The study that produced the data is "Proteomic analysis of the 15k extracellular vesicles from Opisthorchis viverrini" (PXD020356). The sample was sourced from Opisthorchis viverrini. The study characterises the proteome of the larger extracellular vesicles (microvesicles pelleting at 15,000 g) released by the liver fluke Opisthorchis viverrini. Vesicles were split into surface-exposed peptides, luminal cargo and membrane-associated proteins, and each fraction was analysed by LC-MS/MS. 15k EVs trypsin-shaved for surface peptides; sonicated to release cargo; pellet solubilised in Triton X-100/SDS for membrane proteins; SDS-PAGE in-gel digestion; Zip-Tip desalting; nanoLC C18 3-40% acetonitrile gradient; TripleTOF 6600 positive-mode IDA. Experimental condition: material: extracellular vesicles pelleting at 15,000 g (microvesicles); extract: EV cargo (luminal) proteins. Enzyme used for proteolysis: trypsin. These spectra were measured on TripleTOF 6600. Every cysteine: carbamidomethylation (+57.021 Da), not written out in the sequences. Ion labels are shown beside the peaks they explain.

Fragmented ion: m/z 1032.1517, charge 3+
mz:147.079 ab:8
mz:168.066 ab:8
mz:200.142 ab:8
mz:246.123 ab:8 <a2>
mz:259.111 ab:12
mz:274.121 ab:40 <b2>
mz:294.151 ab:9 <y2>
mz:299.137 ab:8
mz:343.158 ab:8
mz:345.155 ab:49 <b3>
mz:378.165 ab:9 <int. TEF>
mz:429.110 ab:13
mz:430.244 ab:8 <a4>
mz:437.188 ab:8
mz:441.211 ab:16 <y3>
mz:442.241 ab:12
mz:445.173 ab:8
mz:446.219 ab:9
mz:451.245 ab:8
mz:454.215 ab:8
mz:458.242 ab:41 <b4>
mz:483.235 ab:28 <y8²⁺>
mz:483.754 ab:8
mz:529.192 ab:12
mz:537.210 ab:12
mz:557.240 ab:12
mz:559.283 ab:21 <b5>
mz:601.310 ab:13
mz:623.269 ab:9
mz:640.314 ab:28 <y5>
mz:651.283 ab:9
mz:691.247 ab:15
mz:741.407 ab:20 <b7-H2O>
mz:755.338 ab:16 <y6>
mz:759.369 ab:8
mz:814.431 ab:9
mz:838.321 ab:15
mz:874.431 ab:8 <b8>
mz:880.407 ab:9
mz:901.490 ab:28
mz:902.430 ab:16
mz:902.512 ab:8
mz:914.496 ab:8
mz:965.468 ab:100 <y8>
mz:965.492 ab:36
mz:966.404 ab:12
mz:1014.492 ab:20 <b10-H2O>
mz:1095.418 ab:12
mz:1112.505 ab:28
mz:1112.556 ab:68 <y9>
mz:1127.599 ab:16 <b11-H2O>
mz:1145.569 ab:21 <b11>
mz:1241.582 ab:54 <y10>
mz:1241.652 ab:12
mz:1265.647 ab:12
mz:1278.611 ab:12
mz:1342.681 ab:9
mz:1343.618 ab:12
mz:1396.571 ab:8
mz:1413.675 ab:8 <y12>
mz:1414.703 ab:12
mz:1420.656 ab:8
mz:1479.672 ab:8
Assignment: CLAITSLDGTIYGNSDATEFPLDQAFM(ox)K
How sure: 0.99
Modified residues: oxidation on M27 | Error: +0.7 ppm | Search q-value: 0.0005 | From protein: Profilin (T265_09050, A0A074ZBJ4) | Residues: 21-48 | Protein's organism: Opisthorchis viverrini | Order not fixed by the main ion series: C1-L2, S6-D8, G9-I11, Y12-D16, A17-T18, P21-L22, Q24-A25, M27-K28